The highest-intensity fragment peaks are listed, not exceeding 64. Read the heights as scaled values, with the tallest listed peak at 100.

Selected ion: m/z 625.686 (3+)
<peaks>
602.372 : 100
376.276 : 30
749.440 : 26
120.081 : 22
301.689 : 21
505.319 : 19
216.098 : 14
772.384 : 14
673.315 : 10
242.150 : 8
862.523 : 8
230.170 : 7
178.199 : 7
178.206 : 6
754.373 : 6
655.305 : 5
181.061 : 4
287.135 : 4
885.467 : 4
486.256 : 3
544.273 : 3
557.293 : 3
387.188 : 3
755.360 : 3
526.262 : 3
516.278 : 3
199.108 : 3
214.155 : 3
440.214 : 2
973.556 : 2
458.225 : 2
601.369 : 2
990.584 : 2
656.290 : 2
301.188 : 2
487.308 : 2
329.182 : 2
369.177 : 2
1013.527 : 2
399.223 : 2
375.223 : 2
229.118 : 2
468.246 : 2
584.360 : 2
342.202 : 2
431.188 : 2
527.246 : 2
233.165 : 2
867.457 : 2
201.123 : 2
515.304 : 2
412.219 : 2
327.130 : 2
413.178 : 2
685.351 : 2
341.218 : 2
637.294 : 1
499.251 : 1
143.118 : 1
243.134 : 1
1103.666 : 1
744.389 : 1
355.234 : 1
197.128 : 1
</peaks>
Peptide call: SQASGIEVIQLFPEK[TMT6plex]
Assignment confidence: 0.99
Competing matches: none
PTMs: a TMT 6/10/11-plex tag on K15 | Chemical formula: C82[13C]4H140N19[15N]O26 | Theoretical neutral mass: 1874.0352 Da | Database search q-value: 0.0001 | From protein: Apoptosis-inducing factor 1, mitochondrial (Aifm1, Q9Z0X1) | Taxon: Mus musculus | Residues whose order the peaks leave open: S1-Q2, S4-G5
Fragment ions:
| m/z | ion |
|---|---|
| 376.276 | y1 |
| 505.319 | y2 |
| 602.372 | y3 |
| 301.689 | y3 2+ |
| 749.440 | y4 |
| 375.223 | y4 2+ |
| 862.523 | y5 |
| 990.584 | y6 |
| 1103.666 | y7 |
| 216.098 | b2 |
| 287.135 | b3 |
| 431.188 | b5 |
| 544.273 | b6 |
| 673.315 | b7 |
| 772.384 | b8 |
| 885.467 | b9 |
| 1013.527 | b10 |
| 487.308 | y2-H2O |
| 584.360 | y3-H2O |
| 973.556 | y6-NH3 |
| 413.178 | b5-H2O |
| 526.262 | b6-H2O |
| 527.246 | b6-NH3 |
| 655.305 | b7-H2O |
| 656.290 | b7-NH3 |
| 754.373 | b8-H2O |
| 755.360 | b8-NH3 |
| 867.457 | b9-H2O |
| 516.278 | a6 |
| 744.389 | a8 |
| 201.123 | internal EV-CO |
| 214.155 | internal IQ-CO |
| 229.118 | internal EV |
| 242.150 | internal IQ |
| 243.134 | internal IE |
| 329.182 | internal ASGI |
| 341.218 | internal VIQ |
| 342.202 | internal IEV |
| 355.234 | internal IQL |
| 387.188 | internal SGIE |
| 399.223 | internal GIEV |
| 120.081 | imm F |
| 230.170 | cleaved tag |

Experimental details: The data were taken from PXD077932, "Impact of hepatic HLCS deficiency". The sample was obtained from Mus musculus. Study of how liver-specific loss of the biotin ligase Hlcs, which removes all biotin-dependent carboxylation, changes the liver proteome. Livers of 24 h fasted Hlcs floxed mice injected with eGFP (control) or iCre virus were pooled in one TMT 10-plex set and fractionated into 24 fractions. Sample details: run type: fraction series; material: liver; genotype: Hlcs floxed; time: 24 h fasted; tmt mix: eGFP-injected control and iCre-injected Hlcs liver knockout; fraction: 2. The peptides result from digestion with trypsin. Acquisition: HCD on Orbitrap Fusion Lumos.